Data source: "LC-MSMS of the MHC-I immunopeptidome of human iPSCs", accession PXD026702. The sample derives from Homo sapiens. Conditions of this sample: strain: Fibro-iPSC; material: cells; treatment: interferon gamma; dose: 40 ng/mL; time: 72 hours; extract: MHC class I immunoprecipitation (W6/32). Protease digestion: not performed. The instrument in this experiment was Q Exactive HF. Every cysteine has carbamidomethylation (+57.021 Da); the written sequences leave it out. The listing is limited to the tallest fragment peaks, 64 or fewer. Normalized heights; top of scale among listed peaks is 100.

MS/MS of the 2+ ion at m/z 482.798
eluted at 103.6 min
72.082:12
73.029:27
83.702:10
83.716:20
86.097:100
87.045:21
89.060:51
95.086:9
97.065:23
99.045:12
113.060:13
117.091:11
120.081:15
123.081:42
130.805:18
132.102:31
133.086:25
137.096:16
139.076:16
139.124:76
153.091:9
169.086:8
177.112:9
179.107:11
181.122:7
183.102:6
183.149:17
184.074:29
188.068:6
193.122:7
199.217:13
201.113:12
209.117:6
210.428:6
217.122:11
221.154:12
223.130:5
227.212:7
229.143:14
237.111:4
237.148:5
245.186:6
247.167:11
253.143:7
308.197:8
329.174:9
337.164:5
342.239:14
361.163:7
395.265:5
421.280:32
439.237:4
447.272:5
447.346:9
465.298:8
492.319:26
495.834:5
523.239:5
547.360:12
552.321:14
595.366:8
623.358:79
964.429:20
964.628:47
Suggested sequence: MPPLLAPLL
P(correct): 0.99
PTMs: none
Molecular formula: C47H81N9O10S
Cleavages seen: 5 of 8
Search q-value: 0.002
Measured neutral mass: 963.581 Da
Order taken from the database: M1-L4
Peaks accounted for:
72.082:12 [none]
73.029:27 [none]
83.702:10 [none]
83.716:20 [none]
86.097:100 [Imm-L/I]
87.045:21 [none]
89.060:51 [none]
95.086:9 [none]
97.065:23 [none]
99.045:12 [none]
113.060:13 [none]
117.091:11 [none]
120.081:15 [none]
123.081:42 [none]
130.805:18 [none]
132.102:31 [y1]
133.086:25 [none]
137.096:16 [none]
139.076:16 [none]
139.124:76 [none]
153.091:9 [none]
169.086:8 [none]
177.112:9 [none]
179.107:11 [none]
181.122:7 [none]
183.102:6 [none]
183.149:17 [none]
184.074:29 [none]
188.068:6 [none]
193.122:7 [none]
199.217:13 [none]
201.113:12 [none]
209.117:6 [none]
210.428:6 [none]
217.122:11 [none]
221.154:12 [none]
223.130:5 [none]
227.212:7 [none]
229.143:14 [none]
237.111:4 [none]
237.148:5 [none]
245.186:6 [y2]
247.167:11 [none]
253.143:7 [none]
308.197:8 [int(PPL)]
329.174:9 [none]
337.164:5 [none]
342.239:14 [y3]
361.163:7 [none]
395.265:5 [y4-H2O]
421.280:32 [int(PPLL)]
439.237:4 [b4]
447.272:5 [none]
447.346:9 [none]
465.298:8 [none]
492.319:26 [int(PPLLA)]
495.834:5 [none]
523.239:5 [none]
547.360:12 [none]
552.321:14 [b5]
595.366:8 [a6]
623.358:79 [b6]
964.429:20 [none]
964.628:47 [none]